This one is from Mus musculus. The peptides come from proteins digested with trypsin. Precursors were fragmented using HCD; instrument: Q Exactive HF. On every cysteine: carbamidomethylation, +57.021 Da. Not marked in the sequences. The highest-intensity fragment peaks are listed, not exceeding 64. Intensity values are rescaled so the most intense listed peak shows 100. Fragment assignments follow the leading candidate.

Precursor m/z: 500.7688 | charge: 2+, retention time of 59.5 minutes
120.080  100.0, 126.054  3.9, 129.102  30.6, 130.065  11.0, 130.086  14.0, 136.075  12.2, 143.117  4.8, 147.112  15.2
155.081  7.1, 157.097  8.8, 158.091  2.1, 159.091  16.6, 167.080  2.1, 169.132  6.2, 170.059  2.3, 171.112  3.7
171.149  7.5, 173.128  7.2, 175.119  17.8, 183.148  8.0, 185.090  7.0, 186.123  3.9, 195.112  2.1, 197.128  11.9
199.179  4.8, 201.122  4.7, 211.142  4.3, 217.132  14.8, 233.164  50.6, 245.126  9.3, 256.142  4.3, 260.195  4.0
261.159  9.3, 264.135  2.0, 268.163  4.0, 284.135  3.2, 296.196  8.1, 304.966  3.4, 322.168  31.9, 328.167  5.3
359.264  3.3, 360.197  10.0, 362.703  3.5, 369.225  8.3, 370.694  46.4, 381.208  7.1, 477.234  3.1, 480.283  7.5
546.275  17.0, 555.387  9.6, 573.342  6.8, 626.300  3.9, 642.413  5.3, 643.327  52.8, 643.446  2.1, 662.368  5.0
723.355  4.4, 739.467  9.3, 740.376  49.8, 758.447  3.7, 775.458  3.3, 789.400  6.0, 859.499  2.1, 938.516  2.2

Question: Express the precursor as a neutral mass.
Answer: 999.523 Da = 2 × (m/z − 1.00728).

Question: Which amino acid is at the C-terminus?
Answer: R, arginine.

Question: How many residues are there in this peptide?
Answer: 8 residues.

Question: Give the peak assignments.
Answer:
  175.12 y1 +R
  360.20 y3 +GQ
  546.28 y4 +W
  643.33 y5 +P
  322.17 y5++
  740.38 y6 +P
  370.69 y6++
  261.16 b2 +IF
  158.09 y1-NH3
  626.30 y5-NH3
  723.36 y6-NH3
  233.16 a2
  195.11 int. PP
  217.13 int. FP-CO
  245.13 int. FP
  120.08 Imm-F
  159.09 Imm-W

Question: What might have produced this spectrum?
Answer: IFPPWGQR
Confidence: near certain
Likely interfering peptide: VVPGIVYLGHVPPR/3 at m/z 501.63, with b3 296.20, y3 369.23, y6 662.37, y7 775.46, y8 938.52